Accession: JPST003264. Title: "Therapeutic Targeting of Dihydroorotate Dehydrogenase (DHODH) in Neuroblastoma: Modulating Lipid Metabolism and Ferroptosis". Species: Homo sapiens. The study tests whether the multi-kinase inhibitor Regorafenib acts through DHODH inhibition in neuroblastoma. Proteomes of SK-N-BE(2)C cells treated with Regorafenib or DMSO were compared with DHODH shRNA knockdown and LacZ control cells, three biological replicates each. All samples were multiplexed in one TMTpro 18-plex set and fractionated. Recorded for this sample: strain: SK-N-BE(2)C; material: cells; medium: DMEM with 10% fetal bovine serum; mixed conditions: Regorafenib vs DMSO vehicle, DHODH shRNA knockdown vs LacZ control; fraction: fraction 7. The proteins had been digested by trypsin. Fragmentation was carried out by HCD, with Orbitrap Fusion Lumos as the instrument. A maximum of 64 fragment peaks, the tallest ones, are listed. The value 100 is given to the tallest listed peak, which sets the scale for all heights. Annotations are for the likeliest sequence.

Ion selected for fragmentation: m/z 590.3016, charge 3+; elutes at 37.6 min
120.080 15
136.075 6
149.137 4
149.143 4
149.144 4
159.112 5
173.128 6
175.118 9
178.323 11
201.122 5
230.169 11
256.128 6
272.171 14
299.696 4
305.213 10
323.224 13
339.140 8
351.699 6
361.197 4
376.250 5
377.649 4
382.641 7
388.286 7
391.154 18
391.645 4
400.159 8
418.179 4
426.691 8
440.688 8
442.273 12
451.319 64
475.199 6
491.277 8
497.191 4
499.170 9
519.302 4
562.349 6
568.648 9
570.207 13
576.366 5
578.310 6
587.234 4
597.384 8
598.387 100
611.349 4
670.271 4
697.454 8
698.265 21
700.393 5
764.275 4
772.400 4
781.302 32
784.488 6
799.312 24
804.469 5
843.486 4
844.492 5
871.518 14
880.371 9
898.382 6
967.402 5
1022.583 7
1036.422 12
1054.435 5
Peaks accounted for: y1 +K(+304.21) 451.319 | y2 +F 598.387 | y2^2 299.696 | y3 +V 697.454 | y4 +S 784.488 | y5 +S 871.518 | b3 +NSH 339.140 | b4 +C(+57.02) 499.170 | b5 +A 570.207 | b6 +Q 698.265 | b7 +T 799.312 | b7^2 400.159 | b8 +V 898.382 | b7-H2O 781.302 | b7-H2O^2 391.154 | b7-NH3^2 391.645 | b8-H2O 880.371 | b8-H2O^2 440.688 | b9-H2O 967.402 | b10-H2O 1054.435 | a6 670.271 | internal TV-CO 173.128 | internal TV 201.122 | internal HC(+57.02)AQ 497.191 | imm F 120.080 | cleaved tag 305.213
Peptide call: NSHC(+57.02)AQTVSSVFK(+304.21) - 0.99
Modifications: carbamidomethylation on C4 and a TMTpro tag on K13 | Mass error: -3.9 ppm | Share of listed intensity explained: 62% | From protein: HEAT repeat-containing protein 1 (HEATR1, Q9H583) | Precursor neutral mass: 1767.883 Da | Order not shown by the fragments: N1-H3